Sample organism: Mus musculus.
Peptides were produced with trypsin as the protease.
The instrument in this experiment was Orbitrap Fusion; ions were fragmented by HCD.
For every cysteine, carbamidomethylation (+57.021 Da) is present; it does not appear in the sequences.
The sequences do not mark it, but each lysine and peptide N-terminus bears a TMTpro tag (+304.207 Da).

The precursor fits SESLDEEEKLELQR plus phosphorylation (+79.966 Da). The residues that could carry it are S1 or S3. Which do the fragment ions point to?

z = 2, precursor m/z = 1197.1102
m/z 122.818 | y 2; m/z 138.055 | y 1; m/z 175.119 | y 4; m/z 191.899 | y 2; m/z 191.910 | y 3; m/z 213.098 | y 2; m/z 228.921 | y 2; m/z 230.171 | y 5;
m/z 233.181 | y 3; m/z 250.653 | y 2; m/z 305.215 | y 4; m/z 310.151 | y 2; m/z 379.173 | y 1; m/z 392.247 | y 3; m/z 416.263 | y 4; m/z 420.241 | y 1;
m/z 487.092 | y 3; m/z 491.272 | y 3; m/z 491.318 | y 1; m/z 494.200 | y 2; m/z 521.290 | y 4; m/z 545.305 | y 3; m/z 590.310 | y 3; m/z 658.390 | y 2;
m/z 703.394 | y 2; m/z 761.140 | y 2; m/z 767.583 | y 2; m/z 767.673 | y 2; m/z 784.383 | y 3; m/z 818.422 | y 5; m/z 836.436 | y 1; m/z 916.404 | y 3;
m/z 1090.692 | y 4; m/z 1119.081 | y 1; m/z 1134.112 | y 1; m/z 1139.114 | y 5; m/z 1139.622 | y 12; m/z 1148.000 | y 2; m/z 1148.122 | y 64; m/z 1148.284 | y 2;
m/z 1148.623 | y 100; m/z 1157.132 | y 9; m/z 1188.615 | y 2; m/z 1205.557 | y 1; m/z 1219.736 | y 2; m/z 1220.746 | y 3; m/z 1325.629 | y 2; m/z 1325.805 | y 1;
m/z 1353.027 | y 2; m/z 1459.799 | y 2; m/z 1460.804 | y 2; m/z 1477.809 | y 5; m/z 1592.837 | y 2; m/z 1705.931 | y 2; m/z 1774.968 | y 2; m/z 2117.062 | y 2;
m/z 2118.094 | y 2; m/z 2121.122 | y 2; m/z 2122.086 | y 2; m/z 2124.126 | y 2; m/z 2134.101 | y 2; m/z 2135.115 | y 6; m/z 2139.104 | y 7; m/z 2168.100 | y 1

A fit to b1 at 392.247 and b2 at 521.290 is obtained with S3 and not with S1. The modification resides on S3; written in full, SES(ph)LDEEEKLELQR.

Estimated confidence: very strong, 99%
Fragment assignments: 175.119 y1 | 305.215 cleaved tag | 392.247 b1 | 416.263 y3 | 521.290 b2 | 545.305 y4 | 590.310 b3-H3PO4 | 658.390 y5 | 703.394 b4-H3PO4 | 818.422 b5-H3PO4 | 916.404 b5 | 1090.692 y6 | 1148.122 prec-H3PO4++ | 1148.623 prec-H3PO4++ M+1 | 1205.557 b8-H3PO4 | 1219.736 y7 | 1220.746 y7 M+1 | 1459.799 y9-H2O | 1460.804 y9-NH3 | 1477.809 y9 | 1592.837 y10 | 1705.931 y11 | 1774.968 y12-H3PO4 | 2121.122 b13-H3PO4